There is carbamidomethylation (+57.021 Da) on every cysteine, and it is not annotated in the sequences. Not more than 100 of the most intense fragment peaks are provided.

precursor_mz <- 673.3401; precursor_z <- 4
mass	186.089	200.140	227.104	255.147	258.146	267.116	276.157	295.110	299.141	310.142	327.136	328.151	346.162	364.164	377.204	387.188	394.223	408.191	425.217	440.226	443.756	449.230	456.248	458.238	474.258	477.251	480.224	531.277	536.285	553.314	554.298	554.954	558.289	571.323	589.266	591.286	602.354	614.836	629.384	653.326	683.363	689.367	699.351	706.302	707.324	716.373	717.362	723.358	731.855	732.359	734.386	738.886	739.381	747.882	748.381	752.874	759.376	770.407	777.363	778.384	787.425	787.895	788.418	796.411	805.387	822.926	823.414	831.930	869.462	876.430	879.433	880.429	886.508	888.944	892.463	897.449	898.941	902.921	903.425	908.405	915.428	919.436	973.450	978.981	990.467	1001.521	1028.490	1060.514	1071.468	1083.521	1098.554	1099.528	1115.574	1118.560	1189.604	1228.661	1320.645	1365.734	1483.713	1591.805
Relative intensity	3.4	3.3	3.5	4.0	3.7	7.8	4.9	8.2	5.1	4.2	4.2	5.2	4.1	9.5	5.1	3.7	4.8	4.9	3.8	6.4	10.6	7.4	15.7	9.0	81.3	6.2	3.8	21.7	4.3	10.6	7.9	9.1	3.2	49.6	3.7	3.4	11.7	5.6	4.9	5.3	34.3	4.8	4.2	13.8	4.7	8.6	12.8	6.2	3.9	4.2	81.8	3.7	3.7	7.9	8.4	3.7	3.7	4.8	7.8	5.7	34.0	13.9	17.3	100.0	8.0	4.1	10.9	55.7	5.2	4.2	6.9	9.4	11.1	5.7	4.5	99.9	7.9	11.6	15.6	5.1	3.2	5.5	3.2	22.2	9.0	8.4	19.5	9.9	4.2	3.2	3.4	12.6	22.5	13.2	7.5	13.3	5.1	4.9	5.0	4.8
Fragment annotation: 186.09 (int(NA)) | 200.14 (int(AK)) | 227.10 (int(PE)) | 258.15 (y2-H2O) | 267.12 (int(YM-CO)) | 276.16 (y2) | 295.11 (int(YM)) | 299.14 (int(YY-CO)) | 310.14 (int(PTE-H2O)) | 327.14 (int(YY)) | 328.15 (int(PTE)) | 364.16 (int(PEH)) | 377.20 (y3) | 394.22 (y7^2) | 440.23 (b5-H2O) | 443.76 (y8^2) | 449.23 (b8^2) | 456.25 (y4-H2O) | 458.24 (b5) | 474.26 (y4) | 477.25 (int(PEHL)) | 480.22 (int(HLND)) | 531.28 (y14^3) | 553.31 (b6-H2O) | 554.30 (b6-NH3) | 554.95 (y15^3) | 558.29 (y10^2) | 571.32 (b6) | 602.35 (y5) | 614.84 (y11^2) | 683.36 (y12^2) | 716.37 (b7-H2O) | 717.36 (b7-NH3) | 734.39 (b7) | 738.89 (y13-H2O^2) | 739.38 (y13-H2O^2+i) | 747.88 (y13^2) | 748.38 (y13^2+i) | 770.41 (y7-NH3) | 787.43 (y7) | 787.90 (y14-NH3^2) | 796.41 (y14^2) | 822.93 (y15-H2O^2) | 823.41 (y15-NH3^2) | 831.93 (y15^2) | 879.43 (b8-H2O) | 880.43 (b8-NH3) | 886.51 (y8) | 888.94 (y16-NH3^2) | 897.45 (b8) | 902.92 (b16^2) | 903.43 (b16^2+i) | 978.98 (y17^2) | 1001.52 (y9) | 1028.49 (b9) | 1060.51 (y18^2) | 1098.55 (y10-NH3) | 1099.53 (b10) | 1115.57 (y10) | 1228.66 (y11) | 1591.81 (y14)
Ranked matches:
  KNGGTLYYMAPEHLNDVNAKPTEK (secure, 99%)
PTMs: none
Elemental formula: C118H184N32O38S
Error: +5.3 ppm
Matched intensity: 82%
Cleavages seen: 17 of 23
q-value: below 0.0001
Protein match: Receptor-interacting serine/threonine-protein kinase 1 (RIPK1, Q13546)
Observed mass: 2689.331 Da

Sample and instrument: Origin (species): Homo sapiens. Experimental condition: strain: HEK293T; material: cells; genotype: overexpression of Flag-tagged human RIPK1; treatment: anti-Flag pull-down of Flag-RIPK1; extract: anti-Flag immunoprecipitate, in-gel tryptic digest. Digestion enzyme: trypsin. Instrument = Orbitrap Fusion; fragmentation = HCD.